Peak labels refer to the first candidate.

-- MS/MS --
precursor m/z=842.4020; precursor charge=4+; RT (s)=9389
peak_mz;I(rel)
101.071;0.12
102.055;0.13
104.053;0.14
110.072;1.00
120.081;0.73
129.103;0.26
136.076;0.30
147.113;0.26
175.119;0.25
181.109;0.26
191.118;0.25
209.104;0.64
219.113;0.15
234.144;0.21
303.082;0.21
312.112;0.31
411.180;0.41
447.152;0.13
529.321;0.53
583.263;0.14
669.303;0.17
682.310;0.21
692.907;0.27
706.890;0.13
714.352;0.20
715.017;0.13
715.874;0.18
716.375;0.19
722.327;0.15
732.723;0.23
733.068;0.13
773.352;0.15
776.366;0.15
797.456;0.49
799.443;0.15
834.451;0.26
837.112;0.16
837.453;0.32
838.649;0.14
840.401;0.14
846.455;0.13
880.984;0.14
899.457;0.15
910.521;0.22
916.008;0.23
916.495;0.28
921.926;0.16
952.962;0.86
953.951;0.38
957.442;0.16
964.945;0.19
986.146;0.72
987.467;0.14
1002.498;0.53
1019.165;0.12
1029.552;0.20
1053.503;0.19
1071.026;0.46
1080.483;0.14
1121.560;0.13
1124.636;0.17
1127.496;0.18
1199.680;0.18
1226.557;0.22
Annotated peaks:
mz,ion
175.12,y(1)
529.32,y(9)++
715.87,y(12)++
952.96,y(17)++
1002.50,y(18)++
1071.03,y(19)++
714.35,y(19)+++
986.15,y(26)+++
1019.17,y(27)+++
1053.50,y(28)+++
209.10,b(2)
312.11,b(3)
411.18,b(4)
722.33,b(7)
1127.50,b(10)
1226.56,b(11)
682.31,b(12)++
181.11,a(2)
102.06,immonium E
104.05,immonium M
110.07,immonium H
120.08,immonium F
716.38,y(12)++ 13C
Ranked matches:
#1 HACVPVDFEEVHVSSNADEEDIRNAIMAIR (0.90)
Modified residues: none | Molecular formula: C142H224N42O49S2 | Theoretical neutral mass: 3365.5769 Da | Mass error: +0.6 ppm | Cleavages seen: 11 of 29 | From protein: Isocitrate dehydrogenase [NAD] subunit gamma, mitochondrial (IDH3G, P51553) | Position in protein: 79-108 | Measured neutral mass: 3365.579 Da

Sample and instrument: The sample derives from Homo sapiens. The sample: material: brain tissue; clinical group: idiopathic Parkinson's disease. Digestion enzyme: trypsin. The fragmentation method was HCD, and the measurements were made on Q Exactive HF.